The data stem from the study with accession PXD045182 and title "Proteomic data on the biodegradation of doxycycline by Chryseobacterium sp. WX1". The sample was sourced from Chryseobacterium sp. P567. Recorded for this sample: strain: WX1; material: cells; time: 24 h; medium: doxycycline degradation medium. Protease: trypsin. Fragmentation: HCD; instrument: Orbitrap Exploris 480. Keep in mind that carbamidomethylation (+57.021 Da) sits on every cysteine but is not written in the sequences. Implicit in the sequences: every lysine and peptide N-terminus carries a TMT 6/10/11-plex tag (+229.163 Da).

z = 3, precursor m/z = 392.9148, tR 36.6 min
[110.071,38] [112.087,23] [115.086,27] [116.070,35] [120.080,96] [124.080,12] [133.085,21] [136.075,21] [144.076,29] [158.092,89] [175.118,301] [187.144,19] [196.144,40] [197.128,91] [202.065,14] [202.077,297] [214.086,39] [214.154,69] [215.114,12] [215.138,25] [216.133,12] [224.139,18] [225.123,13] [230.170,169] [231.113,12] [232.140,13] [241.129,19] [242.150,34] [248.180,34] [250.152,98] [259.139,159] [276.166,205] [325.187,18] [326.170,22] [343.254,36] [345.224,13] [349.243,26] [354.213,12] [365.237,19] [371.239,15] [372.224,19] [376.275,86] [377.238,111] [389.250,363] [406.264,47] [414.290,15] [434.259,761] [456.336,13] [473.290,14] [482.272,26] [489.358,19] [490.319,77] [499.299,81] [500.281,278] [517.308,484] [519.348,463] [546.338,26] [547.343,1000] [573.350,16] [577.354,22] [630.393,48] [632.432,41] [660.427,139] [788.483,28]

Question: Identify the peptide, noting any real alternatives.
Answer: FGLIQITR
Posterior probability: 99%

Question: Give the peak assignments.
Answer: 175.118: y1; 276.166: y2; 389.250: y3; 517.308: y4; 630.393: y5; 377.238: b1; 434.259: b2; 547.343: b3; 660.427: b4; 788.483: b5; 158.092: y1-NH3; 259.139: y2-NH3; 371.239: y3-H2O; 372.224: y3-NH3; 499.299: y4-H2O; 500.281: y4-NH3; 250.152: y4-H2O++; 349.243: a1; 406.264: a2; 519.348: a3; 632.432: a4; 187.144: int. IT-CO; 197.128: int. IT-H2O; 214.154: int. IQ-CO; 215.138: int. IT; 242.150: int. IQ; 112.087: immonium R-NH3; 120.080: immonium F; 230.170: tag ion

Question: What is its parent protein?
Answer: Ribonuclease E/G (EG352_20420, A0A1Z3VX04, Chryseobacterium indologenes), residues 406 to 413 (other genes whose proteins hold it: 5).

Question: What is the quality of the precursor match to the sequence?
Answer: Theoretical m/z 392.9149; mass error -0.3 ppm.

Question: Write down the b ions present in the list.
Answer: b1, b2, b3, b4 and b5.

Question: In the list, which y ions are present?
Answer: y1, y2, y3, y4 and y5.